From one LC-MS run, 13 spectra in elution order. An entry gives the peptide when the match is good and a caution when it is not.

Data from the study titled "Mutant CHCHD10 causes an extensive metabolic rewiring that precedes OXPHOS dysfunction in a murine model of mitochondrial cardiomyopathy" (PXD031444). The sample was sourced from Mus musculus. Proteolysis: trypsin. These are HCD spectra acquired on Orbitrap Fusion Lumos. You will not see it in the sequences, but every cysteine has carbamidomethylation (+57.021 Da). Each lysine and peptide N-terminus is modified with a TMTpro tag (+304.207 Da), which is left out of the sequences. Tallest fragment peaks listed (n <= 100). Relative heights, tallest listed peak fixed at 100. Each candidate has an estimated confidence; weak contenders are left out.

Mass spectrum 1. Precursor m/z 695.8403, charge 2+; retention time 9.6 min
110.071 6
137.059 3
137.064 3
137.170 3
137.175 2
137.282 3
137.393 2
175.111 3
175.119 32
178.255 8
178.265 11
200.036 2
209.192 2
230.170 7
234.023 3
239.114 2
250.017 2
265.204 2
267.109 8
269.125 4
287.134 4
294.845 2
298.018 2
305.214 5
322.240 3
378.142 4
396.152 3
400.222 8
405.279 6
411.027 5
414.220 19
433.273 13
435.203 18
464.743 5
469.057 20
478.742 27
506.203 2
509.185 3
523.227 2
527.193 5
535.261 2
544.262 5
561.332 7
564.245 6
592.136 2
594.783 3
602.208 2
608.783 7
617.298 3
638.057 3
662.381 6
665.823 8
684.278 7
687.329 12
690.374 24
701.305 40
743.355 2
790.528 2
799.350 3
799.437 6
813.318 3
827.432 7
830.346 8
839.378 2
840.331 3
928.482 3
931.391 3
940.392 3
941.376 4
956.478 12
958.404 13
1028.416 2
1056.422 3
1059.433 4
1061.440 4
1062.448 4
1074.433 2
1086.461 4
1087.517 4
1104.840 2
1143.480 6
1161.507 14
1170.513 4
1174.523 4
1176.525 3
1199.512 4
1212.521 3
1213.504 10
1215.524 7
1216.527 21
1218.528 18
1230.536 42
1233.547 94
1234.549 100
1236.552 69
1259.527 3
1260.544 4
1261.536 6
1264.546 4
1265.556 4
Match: QQEHEMER, 0.99
Error: +2.1 ppm
Matched intensity: 35%
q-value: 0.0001
Protein: Large ribosomal subunit protein mL40 (Mrpl40, Q9Z2Q5)
Protein's organism: Mus musculus
Annotated peaks: imm H (110.071); y1+ (175.119); y2-NH3+ (287.134); whole tag (305.214); internal EHE-H2O (378.142); internal EHE (396.152); a1+ (405.279); b4++ (414.220); b1+ (433.273); y3+ (435.203); b5++ (478.742); internal EHEM (527.193); b6-H2O++ (535.261); b6++ (544.262); b2+ (561.332); y4+ (564.245); b7++ (608.783); a3+ (662.381); y5-NH3+ (684.278); precursor-NH3++ (687.329); b3+ (690.374); y5+ (701.305); a4+ (799.437); y6-NH3+ (813.318); b4+ (827.432); y6+ (830.346); a5+ (928.482); y7-H2O+ (940.392); y7-NH3+ (941.376); b5+ (956.478); y7+ (958.404); b6+ (1087.517)

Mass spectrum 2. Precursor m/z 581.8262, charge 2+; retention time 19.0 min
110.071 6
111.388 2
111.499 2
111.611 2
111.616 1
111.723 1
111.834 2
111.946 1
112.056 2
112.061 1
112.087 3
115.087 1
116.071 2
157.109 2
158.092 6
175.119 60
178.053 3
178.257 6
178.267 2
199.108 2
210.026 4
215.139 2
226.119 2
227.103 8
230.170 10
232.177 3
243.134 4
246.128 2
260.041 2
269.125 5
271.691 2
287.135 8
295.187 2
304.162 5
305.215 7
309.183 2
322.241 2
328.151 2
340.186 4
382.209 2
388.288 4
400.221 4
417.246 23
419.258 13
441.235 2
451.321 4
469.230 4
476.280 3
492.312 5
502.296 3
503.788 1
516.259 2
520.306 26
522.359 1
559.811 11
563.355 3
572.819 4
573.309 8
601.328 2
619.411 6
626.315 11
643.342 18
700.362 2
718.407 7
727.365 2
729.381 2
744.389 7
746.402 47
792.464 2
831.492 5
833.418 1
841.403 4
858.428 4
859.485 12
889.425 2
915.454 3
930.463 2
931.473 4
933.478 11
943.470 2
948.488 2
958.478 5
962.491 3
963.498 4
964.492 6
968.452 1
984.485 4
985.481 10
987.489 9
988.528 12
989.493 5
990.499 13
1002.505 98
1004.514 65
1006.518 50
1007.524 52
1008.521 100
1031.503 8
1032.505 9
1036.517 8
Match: NTPEIER, 0.98
Error: +5.5 ppm
Matched intensity: 34%
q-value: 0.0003
Annotated peaks: imm R-NH3 (112.087); y1-H2O+ (157.109); y1-NH3+ (158.092); y1+ (175.119); y2-NH3+ (287.135); y2+ (304.162); whole tag (305.215); internal TPE (328.151); internal PEI (340.186); y3-NH3+ (400.221); y3+ (417.246); b1+ (419.258); internal TPEI (441.235); internal PEIE (469.230); a2+ (492.312); b2-H2O+ (502.296); b2+ (520.306); precursor-H2O++ (572.819); precursor-NH3++ (573.309); y5-NH3+ (626.315); y5+ (643.342); a4+ (718.407); y6-NH3+ (727.365); b4-NH3+ (729.381); y6+ (744.389); b4+ (746.402); a5+ (831.492); b5+ (859.485); b6+ (988.528)

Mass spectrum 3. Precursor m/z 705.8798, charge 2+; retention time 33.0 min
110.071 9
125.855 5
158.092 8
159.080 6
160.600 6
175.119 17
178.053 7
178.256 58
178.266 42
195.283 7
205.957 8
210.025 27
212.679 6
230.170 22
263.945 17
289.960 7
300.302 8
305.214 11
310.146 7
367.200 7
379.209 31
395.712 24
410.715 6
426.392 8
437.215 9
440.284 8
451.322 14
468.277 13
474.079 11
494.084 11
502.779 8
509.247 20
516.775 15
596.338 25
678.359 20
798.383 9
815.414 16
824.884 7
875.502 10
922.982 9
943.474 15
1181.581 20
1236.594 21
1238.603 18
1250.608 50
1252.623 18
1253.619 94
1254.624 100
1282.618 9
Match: YQHGLEFGR, 0.99
Error: +5.2 ppm
Matched intensity: 25%
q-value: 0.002
Protein: N-alpha-acetyltransferase 25, NatB auxiliary subunit (Naa25, Q8BWZ3)
Protein's organism: Mus musculus
Annotated peaks: imm H (110.071); y1-NH3+ (158.092); y1+ (175.119); whole tag (305.214); y3+ (379.209); b4++ (395.712); internal HGLE (437.215); a1+ (440.284); b1+ (468.277); b6++ (516.775); b2+ (596.338); y6+ (678.359); y7-NH3+ (798.383); y7+ (815.414); y8+ (943.474)

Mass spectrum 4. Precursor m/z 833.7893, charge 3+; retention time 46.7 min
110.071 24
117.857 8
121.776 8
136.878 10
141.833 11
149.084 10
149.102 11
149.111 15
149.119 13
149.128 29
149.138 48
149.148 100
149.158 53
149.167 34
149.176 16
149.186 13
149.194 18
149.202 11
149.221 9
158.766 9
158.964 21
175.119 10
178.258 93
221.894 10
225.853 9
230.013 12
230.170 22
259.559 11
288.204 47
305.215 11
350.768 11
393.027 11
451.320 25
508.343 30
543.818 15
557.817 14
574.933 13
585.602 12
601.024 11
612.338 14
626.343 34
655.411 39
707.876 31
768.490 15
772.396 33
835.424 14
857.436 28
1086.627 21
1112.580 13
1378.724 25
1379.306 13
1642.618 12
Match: IRPGEQEHYESTIGFK, 0.90
Error: +1.8 ppm
Matched intensity: 22%
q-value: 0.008
Protein: Protein 4.1 (Epb41, P48193)
Protein's organism: Mus musculus
Annotated peaks: imm H (110.071); whole tag (305.215); y1+ (451.320); b7++ (557.817); b8++ (626.343); y3+ (655.411); b9++ (707.876); y4+ (768.490); b10++ (772.396); b12-H2O++ (857.436)

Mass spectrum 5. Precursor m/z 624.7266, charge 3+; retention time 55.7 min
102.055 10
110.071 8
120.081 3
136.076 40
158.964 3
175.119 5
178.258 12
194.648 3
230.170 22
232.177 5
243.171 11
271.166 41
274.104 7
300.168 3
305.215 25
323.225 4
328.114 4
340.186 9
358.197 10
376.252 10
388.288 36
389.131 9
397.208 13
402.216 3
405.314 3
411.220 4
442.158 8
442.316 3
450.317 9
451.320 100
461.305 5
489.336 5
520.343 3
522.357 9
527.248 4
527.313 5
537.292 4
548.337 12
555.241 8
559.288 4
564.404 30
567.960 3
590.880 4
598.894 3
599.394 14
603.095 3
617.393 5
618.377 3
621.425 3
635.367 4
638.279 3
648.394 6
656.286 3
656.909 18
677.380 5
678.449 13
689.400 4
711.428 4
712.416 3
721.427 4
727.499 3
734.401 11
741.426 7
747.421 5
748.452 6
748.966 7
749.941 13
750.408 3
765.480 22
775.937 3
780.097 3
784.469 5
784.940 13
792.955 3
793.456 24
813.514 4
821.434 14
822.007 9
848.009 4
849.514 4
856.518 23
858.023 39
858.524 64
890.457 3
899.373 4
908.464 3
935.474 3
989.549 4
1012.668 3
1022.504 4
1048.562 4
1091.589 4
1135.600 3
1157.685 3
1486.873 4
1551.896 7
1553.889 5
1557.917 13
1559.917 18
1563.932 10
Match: ALEELEKK, 0.90
Error: +1.6 ppm
Matched intensity: 18%
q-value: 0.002
Annotated peaks: imm E (102.055); whole tag (305.215); b1+ (376.252); y2++ (442.316); y1+ (451.320); b2+ (489.336); b3+ (618.377); b7++ (711.428); b4+ (747.421); y7++ (748.966); b6+ (989.549); y3+ (1012.668)

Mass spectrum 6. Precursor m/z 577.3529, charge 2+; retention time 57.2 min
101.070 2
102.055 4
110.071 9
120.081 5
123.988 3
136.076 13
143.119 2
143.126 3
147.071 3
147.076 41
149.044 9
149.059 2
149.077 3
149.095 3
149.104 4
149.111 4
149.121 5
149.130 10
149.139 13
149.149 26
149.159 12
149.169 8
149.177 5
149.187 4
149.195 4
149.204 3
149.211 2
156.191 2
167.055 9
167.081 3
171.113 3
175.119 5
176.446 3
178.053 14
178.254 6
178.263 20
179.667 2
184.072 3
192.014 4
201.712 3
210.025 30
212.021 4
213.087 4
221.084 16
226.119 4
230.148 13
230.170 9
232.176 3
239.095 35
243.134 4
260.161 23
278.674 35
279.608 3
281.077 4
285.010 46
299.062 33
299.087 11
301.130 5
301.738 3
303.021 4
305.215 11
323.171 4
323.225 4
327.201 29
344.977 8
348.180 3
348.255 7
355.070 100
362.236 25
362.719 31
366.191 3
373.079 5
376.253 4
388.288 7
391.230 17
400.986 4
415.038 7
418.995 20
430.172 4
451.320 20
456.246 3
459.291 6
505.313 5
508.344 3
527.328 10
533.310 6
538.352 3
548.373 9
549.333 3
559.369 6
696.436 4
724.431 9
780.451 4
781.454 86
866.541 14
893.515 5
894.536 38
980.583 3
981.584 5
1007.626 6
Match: GPPPAGLLQ, 0.90
Error: +7.4 ppm
Matched intensity: 26%
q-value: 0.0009
Annotated peaks: imm Q (101.070); y1+ (147.076); internal PAG (226.119); y2-NH3+ (243.134); y2+ (260.161); whole tag (305.215); internal PPAG (323.171); b1+ (362.236); b2+ (459.291); internal PPPAGL (533.310); a5+ (696.436); b5+ (724.431); b6+ (781.454); a7+ (866.541); b7+ (894.536); b8+ (1007.626)

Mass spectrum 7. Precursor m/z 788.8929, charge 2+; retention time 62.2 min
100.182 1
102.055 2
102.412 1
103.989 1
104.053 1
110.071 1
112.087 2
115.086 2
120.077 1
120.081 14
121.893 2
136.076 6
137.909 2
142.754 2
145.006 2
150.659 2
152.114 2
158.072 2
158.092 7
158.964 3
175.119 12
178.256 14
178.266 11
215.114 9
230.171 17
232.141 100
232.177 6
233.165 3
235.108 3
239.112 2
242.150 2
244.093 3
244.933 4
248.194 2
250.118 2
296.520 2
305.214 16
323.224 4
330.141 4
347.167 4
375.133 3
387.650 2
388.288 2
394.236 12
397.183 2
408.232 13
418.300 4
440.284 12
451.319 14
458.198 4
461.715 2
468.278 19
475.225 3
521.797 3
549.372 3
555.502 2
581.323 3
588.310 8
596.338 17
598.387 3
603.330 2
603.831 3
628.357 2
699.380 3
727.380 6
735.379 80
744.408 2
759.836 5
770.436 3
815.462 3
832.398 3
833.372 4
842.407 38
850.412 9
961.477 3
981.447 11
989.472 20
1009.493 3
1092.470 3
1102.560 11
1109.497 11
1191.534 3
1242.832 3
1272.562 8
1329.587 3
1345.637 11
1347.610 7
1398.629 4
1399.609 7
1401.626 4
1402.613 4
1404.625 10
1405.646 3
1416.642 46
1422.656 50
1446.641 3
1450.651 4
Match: YQMDFLQDGR, 0.99
Error: +2.3 ppm
Matched intensity: 57%
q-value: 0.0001
Protein: Titin (Ttn, A2ASS6)
Protein's organism: Mus musculus
Annotated peaks: imm M (104.053); imm R-NH3 (112.087); imm F (120.081); imm Y (136.076); y1-NH3+ (158.092); y1+ (175.119); y2-NH3+ (215.114); y2+ (232.141); internal LQ (242.150); internal QD (244.093); whole tag (305.214); y3-NH3+ (330.141); y3+ (347.167); internal QMD (375.133); a1+ (440.284); y4-NH3+ (458.198); b1+ (468.278); y4+ (475.225); y5+ (588.310); b2+ (596.338); a3+ (699.380); b3+ (727.380); y6+ (735.379); y7-H2O+ (832.398); y7-NH3+ (833.372); b4+ (842.407); y7+ (850.412); a5+ (961.477); y8+ (981.447); b5+ (989.472); y9-NH3+ (1092.470); b6+ (1102.560); y9+ (1109.497); b8+ (1345.637)

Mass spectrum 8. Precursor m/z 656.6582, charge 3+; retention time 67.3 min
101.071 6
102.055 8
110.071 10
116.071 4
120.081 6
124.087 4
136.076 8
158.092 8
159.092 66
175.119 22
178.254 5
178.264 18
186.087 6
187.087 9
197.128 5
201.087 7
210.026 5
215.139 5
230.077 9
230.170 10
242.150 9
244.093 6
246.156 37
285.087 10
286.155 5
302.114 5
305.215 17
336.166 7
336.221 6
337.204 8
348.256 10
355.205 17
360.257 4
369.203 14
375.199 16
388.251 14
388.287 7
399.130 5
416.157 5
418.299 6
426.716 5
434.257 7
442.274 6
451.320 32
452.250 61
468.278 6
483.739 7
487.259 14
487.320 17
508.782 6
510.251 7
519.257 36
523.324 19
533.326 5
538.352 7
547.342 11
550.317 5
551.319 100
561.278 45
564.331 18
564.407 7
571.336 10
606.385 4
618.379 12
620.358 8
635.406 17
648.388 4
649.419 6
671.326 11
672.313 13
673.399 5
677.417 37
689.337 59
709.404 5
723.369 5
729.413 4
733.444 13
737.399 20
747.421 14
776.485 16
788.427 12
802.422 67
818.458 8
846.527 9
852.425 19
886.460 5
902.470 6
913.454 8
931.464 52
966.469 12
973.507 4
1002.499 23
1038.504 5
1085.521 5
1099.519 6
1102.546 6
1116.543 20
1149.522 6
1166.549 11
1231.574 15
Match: M[+15.9949]VWDNAEIQWEAR, 0.99
Error: -0.2 ppm
Matched intensity: 61%
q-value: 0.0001
Protein: Ecto-ADP-ribosyltransferase 3 (Art3, Q8R2G4)
Protein's organism: Mus musculus
Annotated peaks: imm Q (101.071); imm E (102.055); y1-NH3+ (158.092); imm W (159.092); y1+ (175.119); internal NA (186.087); internal AE (201.087); internal DN (230.077); internal IQ (242.150); y2+ (246.156); internal VW (286.155); internal WD (302.114); whole tag (305.215); y5-H2O++ (336.166); y3+ (375.199); internal WDN (416.157); b1+ (452.250); b2-CH4SO+ (487.320); a2+ (523.324); b2+ (551.319); y4+ (561.278); y5-H2O+ (671.326); y5-NH3+ (672.313); b3-CH4SO+ (673.399); y5+ (689.337); a3+ (709.404); b3+ (737.399); b4-CH4SO+ (788.427); y6+ (802.422); b4+ (852.425); b5-CH4SO+ (902.470); y7-H2O+ (913.454); y7+ (931.464); b5+ (966.469); b6-CH4SO+ (973.507); y8+ (1002.499); y9-NH3+ (1099.519); b7-CH4SO+ (1102.546); y9+ (1116.543); b7-NH3+ (1149.522); b7+ (1166.549); y10+ (1231.574)

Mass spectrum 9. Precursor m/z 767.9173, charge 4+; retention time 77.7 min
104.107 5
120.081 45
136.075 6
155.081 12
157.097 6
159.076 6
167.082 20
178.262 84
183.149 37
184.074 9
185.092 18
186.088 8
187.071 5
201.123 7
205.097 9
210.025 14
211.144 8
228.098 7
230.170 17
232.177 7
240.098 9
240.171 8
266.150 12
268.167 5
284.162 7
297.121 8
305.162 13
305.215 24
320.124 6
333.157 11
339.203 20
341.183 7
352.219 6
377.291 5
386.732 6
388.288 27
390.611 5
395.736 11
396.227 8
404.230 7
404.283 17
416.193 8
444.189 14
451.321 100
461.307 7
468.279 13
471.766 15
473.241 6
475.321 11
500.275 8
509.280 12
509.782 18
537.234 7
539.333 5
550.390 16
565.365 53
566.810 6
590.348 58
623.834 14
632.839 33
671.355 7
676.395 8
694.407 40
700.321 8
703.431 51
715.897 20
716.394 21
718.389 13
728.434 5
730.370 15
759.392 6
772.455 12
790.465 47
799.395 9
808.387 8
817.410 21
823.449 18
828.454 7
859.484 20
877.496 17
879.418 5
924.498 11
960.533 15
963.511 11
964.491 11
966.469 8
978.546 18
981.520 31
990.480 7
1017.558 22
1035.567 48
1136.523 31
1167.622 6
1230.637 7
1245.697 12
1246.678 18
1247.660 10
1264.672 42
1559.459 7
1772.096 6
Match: VADLSSTGPIQGAGFVPSVGTEENK, 0.99
Error: +2.5 ppm
Matched intensity: 60%
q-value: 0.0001
Protein: Microtubule-associated protein (Map4, A0A0G2JFH2)
Protein's organism: Mus musculus
Annotated peaks: imm F (120.081); internal GP (155.081); internal VG (157.097); internal TG (159.076); internal PS-H2O (167.082); internal PI-CO (183.149); internal PS (185.092); internal QG (186.088); internal AD (187.071); internal LS (201.123); internal GF (205.097); internal PI (211.144); internal VPS-H2O (266.150); internal GPI (268.167); internal VPS (284.162); whole tag (305.215); internal GAGF (333.157); internal PIQ (339.203); internal PSVG (341.183); internal GPIQ (396.227); b1+ (404.283); y1+ (451.321); b2+ (475.321); y2+ (565.365); b3+ (590.348); y9-H2O++ (623.834); y9++ (632.839); y3-H2O+ (676.395); y3+ (694.407); b4+ (703.431); b5-H2O+ (772.455); b5+ (790.465); y4+ (823.449); b6-H2O+ (859.484); b6+ (877.496); y5+ (924.498); b7-H2O+ (960.533); y6-H2O+ (963.511); y6-NH3+ (964.491); b7+ (978.546); y6+ (981.520); b8+ (1035.567); y8+ (1167.622); b10+ (1245.697); y9+ (1264.672)

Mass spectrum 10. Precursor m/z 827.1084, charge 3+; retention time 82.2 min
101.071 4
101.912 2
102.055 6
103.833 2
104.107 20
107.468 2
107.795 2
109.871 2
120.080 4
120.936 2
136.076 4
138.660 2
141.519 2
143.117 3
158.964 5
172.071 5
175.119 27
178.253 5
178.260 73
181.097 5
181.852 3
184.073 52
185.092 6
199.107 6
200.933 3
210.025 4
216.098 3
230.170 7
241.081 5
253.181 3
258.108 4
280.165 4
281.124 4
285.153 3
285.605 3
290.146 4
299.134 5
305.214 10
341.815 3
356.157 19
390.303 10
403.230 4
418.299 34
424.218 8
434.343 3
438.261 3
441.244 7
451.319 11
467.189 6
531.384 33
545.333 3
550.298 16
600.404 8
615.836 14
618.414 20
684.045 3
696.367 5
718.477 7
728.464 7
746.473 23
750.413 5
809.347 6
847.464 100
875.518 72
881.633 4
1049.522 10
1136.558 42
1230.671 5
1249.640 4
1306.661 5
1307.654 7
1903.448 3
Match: LLSQEPSNGISSDPTVFLDR, 0.99
Error: +4.3 ppm
Matched intensity: 65%
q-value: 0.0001
Protein: Transportin-3 (Tnpo3, Q6P2B1)
Protein's organism: Mus musculus
Annotated peaks: imm Q (101.071); imm E (102.055); imm F (120.080); internal NG (172.071); y1+ (175.119); internal PT-H2O (181.097); internal PS (185.092); internal PT (199.107); internal SQ (216.098); internal QE (258.108); internal PSN-H2O (281.124); internal NGI (285.153); y2+ (290.146); internal PSN (299.134); whole tag (305.214); internal PSNG (356.157); a1+ (390.303); y3+ (403.230); b1+ (418.299); b2+ (531.384); y4+ (550.298); b3-H2O+ (600.404); b3+ (618.414); a4+ (718.477); b4-H2O+ (728.464); b4+ (746.473); y6+ (750.413); y7+ (847.464); b5+ (875.518); y9+ (1049.522); y10+ (1136.558); b9+ (1230.671); y11+ (1249.640); y12+ (1306.661); y12+ isotope (1307.654)

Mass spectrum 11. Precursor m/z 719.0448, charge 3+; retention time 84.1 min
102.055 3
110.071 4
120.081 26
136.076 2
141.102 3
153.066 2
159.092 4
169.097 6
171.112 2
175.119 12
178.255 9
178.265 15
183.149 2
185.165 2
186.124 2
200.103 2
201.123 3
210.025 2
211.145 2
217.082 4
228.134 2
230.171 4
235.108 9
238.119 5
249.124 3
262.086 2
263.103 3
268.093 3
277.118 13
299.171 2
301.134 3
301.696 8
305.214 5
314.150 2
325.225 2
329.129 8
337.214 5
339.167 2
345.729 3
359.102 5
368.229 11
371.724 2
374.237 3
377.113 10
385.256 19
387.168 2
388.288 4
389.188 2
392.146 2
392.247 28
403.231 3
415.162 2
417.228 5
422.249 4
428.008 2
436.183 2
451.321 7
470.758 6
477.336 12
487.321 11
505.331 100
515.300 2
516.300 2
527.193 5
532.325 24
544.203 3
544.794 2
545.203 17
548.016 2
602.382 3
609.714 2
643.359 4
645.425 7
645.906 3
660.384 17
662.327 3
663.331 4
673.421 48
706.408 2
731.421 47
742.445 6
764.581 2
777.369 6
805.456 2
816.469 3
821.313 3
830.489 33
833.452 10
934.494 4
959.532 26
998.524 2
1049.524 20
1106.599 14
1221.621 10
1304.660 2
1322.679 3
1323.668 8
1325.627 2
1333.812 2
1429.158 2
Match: SIPACTDFEVAQFPLR, 0.99
Error: +1.0 ppm
Matched intensity: 77%
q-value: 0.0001
Protein: SPARC-like protein 1 (Sparcl1, P70663)
Protein's organism: Mus musculus
Annotated peaks: imm E (102.055); imm F (120.081); internal PA-CO (141.102); internal PA (169.097); internal VA (171.112); y1+ (175.119); internal IP-CO (183.149); internal AQ (200.103); internal IP (211.145); internal TD (217.082); internal DF-CO (235.108); internal FE-CO (249.124); internal CT (262.086); internal DF (263.103); internal FE (277.118); internal VAQ (299.171); whole tag (305.214); internal PAC (329.129); internal CTD-H2O (359.102); y3-NH3+ (368.229); internal CTD (377.113); y3+ (385.256); internal DFE (392.146); b1+ (392.247); a2+ (477.336); b2-H2O+ (487.321); b2+ (505.331); y4-NH3+ (515.300); y4+ (532.325); y9-H2O++ (544.794); internal PACTD (545.203); b3+ (602.382); y5-NH3+ (643.359); a4+ (645.425); y5+ (660.384); b4+ (673.421); y6+ (731.421); y13++ (777.369); a5+ (805.456); y7+ (830.489); b5+ (833.452); b6+ (934.494); y8+ (959.532); b7+ (1049.524); y9+ (1106.599); y10+ (1221.621); y11-H2O+ (1304.660); y11+ (1322.679); b9+ (1325.627)

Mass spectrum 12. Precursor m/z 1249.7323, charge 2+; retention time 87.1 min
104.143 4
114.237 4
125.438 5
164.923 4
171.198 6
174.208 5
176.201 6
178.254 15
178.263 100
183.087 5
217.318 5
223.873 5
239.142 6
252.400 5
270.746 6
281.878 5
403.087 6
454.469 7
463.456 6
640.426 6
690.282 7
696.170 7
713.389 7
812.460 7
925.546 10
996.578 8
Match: GHVDVLAPTVQELAALEK, 0.60
Annotated peaks: b4+ (713.389); b5+ (812.460); b6+ (925.546); b7+ (996.578)

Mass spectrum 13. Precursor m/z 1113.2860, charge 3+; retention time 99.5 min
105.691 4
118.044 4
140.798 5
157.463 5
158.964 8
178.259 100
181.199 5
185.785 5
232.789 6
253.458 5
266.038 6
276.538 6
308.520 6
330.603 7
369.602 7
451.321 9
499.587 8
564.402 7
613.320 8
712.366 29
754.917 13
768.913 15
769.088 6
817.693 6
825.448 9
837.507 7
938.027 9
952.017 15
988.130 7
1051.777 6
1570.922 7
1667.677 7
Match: QRGPDEEHLGILGPVIWAEVGDTIK, 0.90
Error: +1.0 ppm
Matched intensity: 26%
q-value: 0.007
Protein: Ceruloplasmin (Cp, Q61147)
Protein's organism: Mus musculus
Annotated peaks: y1+ (451.321); y2+ (564.402); b10++ (712.366); b11++ (768.913); b12++ (825.448); y5+ (837.507); b15++ (952.017)